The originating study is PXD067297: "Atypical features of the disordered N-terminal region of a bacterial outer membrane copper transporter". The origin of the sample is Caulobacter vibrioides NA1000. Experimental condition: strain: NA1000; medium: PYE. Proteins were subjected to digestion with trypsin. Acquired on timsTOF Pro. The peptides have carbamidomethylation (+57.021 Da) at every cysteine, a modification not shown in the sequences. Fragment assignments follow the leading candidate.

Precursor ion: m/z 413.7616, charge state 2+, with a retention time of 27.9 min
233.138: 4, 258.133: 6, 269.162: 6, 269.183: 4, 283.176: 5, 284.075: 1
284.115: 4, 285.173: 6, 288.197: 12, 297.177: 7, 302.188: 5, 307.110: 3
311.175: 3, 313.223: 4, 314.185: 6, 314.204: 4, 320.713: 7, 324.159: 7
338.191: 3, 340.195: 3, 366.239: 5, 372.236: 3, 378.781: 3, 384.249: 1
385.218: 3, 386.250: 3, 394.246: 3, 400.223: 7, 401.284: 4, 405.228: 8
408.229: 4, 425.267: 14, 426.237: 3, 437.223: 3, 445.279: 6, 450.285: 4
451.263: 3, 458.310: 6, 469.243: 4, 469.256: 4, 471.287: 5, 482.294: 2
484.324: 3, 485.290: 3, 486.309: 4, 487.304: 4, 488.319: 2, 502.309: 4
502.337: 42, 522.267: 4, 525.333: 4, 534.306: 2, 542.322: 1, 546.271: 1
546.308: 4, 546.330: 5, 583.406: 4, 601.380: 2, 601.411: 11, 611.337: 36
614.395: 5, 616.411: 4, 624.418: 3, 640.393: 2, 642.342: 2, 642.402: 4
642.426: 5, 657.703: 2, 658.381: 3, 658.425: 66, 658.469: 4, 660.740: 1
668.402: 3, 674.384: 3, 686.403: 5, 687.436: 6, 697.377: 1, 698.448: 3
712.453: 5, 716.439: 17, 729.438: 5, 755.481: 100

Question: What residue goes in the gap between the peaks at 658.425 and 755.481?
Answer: The observed gap, 97.056, agrees with the residue mass of proline (P), 97.053.

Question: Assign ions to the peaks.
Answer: 288.197 y2 +IR; 401.284 y3 +L; 502.337 y4 +T; 601.411 y5 +V; 658.425 y6 +G; 755.481 y7 +P; 426.237 b5; 484.324 y4-18; 320.713 y6-18(2+); 408.229 b5-18

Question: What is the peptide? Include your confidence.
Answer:
1) APGVTLIR - 99%